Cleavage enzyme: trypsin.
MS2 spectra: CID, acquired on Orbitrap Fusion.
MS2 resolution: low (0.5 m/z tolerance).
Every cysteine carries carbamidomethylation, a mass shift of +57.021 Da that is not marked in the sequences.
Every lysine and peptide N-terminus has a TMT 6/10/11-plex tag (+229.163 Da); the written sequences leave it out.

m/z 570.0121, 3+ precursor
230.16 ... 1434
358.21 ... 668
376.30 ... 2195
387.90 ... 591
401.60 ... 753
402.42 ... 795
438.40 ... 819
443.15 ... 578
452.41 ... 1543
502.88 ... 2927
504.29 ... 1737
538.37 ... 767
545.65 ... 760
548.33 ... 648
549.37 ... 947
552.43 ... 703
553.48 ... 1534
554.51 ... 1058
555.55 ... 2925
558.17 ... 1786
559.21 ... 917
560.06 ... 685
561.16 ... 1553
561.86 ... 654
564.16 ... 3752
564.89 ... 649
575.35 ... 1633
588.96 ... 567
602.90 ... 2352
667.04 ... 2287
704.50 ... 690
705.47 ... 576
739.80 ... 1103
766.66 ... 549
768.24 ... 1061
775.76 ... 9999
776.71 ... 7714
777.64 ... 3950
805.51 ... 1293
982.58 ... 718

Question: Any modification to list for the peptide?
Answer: The answer is no.

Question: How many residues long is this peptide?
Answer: Number of residues: 9.

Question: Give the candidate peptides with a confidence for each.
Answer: KQSTTEAQK
Conf.: secure, 99%

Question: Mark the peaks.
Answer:
376.30 → y1
504.29 → y2
575.35 → y3
704.50 → y4
805.51 → y5
561.16 → y8^2+
452.41 → b4^2+
502.88 → b5^2+
602.90 → b7^2+
667.04 → b8^2+
552.43 → y8-H2O^2+
564.16 → precursor-H2O^3+

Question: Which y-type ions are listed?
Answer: y1, y2, y3, y4, y5 and y8.